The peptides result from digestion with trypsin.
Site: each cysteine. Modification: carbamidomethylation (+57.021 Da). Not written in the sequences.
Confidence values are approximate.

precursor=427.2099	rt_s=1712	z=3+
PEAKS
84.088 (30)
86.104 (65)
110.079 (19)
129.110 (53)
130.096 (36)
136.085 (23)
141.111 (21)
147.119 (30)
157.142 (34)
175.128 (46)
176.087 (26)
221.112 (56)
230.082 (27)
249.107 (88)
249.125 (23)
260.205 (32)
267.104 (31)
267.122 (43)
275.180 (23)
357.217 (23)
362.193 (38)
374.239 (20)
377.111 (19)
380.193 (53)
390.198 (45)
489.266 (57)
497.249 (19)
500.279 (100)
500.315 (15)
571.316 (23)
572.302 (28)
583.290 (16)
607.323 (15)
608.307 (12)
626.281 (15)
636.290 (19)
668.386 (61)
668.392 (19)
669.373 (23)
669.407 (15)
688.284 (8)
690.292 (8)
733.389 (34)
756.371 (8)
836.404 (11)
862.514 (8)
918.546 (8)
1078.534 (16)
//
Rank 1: EHLYTM[+15.9949]DNLK
Certainty: probable
Molecular formula: C55H86N14O19S
Bonds covered: 3 of 9
Fragment annotation:
ion	m/z
y4	489.266
b3	380.193
y5-CH4SO	572.302
y3	374.239